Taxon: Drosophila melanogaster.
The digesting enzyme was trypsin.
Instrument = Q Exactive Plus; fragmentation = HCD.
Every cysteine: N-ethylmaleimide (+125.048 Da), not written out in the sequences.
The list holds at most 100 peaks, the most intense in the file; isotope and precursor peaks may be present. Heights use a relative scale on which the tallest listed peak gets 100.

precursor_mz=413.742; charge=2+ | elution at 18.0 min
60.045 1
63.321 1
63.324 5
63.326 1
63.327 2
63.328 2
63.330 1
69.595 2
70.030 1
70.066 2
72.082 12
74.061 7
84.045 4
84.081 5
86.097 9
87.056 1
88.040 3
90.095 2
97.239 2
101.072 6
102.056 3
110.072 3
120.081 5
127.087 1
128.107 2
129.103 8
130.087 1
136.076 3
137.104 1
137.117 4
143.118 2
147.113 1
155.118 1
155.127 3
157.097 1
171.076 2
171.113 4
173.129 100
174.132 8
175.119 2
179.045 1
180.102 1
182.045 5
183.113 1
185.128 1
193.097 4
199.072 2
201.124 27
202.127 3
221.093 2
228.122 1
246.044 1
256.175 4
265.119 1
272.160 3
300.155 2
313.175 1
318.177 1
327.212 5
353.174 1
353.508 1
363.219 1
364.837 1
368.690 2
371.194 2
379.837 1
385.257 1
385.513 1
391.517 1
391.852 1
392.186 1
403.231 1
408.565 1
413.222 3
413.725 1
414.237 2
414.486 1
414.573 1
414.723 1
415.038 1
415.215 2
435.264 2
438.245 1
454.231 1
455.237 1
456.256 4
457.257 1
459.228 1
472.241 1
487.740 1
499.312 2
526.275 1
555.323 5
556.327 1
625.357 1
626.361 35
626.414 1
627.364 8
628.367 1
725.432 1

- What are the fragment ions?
  155.13: y1
256.18: y2
327.21: y3
456.26: y4
555.32: y5
626.36: y6
725.43: y7
363.22: y7 2+
201.12: b2
272.16: b3
137.12: y1-H2O
438.25: y4-H2O
183.11: b2-H2O
74.06: a1
173.13: a2
143.12: int(VA-CO)
171.11: int(VA)
300.16: int(AVE)
371.19: int(AVEA)
72.08: imm(V)
84.05: imm(E-H2O)
102.06: imm(E)
174.13: a2 M+1
202.13: b2 M+1
457.26: y4 M+1
556.33: y5 M+1
627.36: y6 M+1
628.37: y6 M+2

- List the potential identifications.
  TVAVEATK(+8.01)
Confidence: 99%
Other contenders: none close

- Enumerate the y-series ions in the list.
  y1, y2, y3, y4, y5, y6 and y7.